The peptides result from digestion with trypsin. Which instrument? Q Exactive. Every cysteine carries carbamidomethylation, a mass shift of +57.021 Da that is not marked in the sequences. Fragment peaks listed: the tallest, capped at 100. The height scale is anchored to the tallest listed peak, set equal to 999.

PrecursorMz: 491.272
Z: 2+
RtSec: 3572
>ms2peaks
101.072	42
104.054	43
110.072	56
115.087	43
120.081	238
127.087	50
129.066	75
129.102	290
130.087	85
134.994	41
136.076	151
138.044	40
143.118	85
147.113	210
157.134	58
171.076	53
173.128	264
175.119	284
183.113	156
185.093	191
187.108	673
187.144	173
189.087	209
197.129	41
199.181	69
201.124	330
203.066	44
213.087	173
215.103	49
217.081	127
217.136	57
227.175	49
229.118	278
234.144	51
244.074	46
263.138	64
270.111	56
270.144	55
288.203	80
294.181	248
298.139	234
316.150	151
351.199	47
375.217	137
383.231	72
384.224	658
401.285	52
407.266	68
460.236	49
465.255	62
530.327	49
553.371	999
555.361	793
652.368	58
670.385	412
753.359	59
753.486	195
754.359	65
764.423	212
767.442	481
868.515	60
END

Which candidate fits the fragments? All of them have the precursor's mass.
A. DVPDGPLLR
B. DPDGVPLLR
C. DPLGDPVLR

Option: A; peptide: DVPDGPLLR.

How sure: 0.99
Fragment assignments: 175.12 y1; 187.11 a2; 215.10 b2; 288.20 y2; 375.22 y7-18^2; 384.22 y7^2; 401.29 y3; 555.36 y5; 670.39 y6; 767.44 y7